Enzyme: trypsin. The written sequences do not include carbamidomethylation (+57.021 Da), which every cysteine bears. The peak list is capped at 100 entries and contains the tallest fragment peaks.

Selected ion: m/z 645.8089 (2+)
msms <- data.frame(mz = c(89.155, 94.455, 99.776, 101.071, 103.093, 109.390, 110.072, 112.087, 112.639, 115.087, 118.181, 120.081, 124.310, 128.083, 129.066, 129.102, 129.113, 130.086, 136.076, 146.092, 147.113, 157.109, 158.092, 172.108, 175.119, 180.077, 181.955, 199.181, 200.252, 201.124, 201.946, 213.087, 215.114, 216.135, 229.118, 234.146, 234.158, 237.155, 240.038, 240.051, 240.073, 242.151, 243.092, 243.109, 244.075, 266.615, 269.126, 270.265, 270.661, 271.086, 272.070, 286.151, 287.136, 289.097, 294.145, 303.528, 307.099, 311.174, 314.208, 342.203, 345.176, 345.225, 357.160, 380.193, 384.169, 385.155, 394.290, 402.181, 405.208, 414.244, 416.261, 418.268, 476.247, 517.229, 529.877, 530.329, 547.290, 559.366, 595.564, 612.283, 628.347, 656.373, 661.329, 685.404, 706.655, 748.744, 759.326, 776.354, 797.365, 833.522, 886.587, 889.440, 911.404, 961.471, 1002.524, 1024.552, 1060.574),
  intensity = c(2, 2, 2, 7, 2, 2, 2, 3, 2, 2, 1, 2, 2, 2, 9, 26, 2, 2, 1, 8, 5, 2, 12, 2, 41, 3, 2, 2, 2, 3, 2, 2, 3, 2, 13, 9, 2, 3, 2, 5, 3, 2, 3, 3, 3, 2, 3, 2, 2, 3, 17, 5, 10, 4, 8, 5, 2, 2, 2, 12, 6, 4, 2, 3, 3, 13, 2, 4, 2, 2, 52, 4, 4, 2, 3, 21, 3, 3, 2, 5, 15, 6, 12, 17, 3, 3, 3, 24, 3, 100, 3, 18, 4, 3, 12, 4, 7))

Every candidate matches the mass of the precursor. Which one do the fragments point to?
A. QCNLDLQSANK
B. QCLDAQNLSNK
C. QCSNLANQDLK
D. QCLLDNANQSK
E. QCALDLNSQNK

The answer is QCLLDNANQSK, option D.

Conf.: 99%
Marked peaks: 101.07: a1 | 129.10: y1-H2O | 130.09: y1-NH3 | 147.11: y1 | 216.14: y2-H2O | 234.15: y2 | 271.09: b2-H2O | 272.07: b2-NH3 | 289.10: b2 | 342.20: internal LLD | 345.18: y3-NH3 | 384.17: b3-H2O | 385.16: b3-NH3 | 402.18: b3 | 476.25: y4 | 547.29: y5 | 612.28: b5-H2O | 661.33: y6 | 759.33: y7-NH3 | 776.35: y7 | 797.37: b7-H2O | 889.44: y8 | 911.40: b8-H2O | 1002.52: y9